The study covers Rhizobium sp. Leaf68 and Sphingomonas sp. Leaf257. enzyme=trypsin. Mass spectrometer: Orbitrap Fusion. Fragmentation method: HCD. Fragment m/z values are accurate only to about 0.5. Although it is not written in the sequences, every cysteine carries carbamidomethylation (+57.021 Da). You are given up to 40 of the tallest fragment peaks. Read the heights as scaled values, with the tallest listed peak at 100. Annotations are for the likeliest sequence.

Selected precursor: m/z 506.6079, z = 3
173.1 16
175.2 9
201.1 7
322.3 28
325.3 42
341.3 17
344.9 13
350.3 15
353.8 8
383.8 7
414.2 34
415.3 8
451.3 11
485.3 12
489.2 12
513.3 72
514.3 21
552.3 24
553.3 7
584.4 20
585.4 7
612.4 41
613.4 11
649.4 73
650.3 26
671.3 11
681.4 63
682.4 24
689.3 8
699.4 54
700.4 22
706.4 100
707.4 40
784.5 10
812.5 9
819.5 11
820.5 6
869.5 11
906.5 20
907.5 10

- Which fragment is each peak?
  {"175.2": "y(1) +R", "322.3": "y(2) +F", "451.3": "y(3) +E", "552.3": "y(4) +T", "649.4": "y(5) +P", "325.3": "y(5)++", "706.4": "y(6) +G", "353.8": "y(6)++", "819.5": "y(7) +L", "906.5": "y(8) +S", "681.4": "y(13)++", "414.2": "b(4)", "513.3": "b(5) +V", "612.4": "b(6) +V", "699.4": "b(7) +S", "350.3": "b(7)++", "812.5": "b(8) +L", "869.5": "b(9) +G", "689.3": "y(6)-NH3", "341.3": "b(7)-H2O++", "485.3": "a(5)", "584.4": "a(6)", "415.3": "b(4) isotope", "514.3": "b(5) isotope", "553.3": "y(4) isotope", "613.4": "b(6) isotope", "650.3": "y(5) isotope", "700.4": "b(7) isotope", "707.4": "y(6) isotope", "820.5": "y(7) isotope", "907.5": "y(8) isotope"}

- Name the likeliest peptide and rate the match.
  RAGEVVSLGPTEFR
How sure: 0.99
Could also be: n/a

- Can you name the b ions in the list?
  b4, b5, b6, b7, b8 and b9.

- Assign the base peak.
  The peak at m/z 706.4 belongs to y(6), i.e. the last 6 residues (GPTEFR), charge 1+.